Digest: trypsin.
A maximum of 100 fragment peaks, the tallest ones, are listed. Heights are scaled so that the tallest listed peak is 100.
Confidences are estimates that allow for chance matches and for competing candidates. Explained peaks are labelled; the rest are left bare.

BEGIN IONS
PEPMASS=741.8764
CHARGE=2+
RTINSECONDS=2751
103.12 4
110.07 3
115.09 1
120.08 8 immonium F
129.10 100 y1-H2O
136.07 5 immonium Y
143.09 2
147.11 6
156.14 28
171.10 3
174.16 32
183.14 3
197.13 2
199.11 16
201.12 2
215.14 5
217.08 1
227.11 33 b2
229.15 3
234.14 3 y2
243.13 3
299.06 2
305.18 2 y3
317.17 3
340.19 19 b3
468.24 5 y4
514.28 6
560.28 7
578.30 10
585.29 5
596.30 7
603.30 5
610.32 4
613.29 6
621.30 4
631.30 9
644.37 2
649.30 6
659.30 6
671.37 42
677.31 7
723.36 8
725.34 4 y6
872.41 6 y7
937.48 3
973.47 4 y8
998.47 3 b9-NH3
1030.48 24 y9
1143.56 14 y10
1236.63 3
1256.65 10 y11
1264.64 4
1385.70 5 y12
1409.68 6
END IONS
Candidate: PELLGTFQEYASK, probability 98%
Modifications: none
Theoretical neutral mass: 1481.7402 Da
Precursor mass error: -1.3 ppm
Cleavages seen: 10 of 12
Neutral mass: 1481.738 Da
Order not fixed by the main ion series: Q8-E9, S12-K13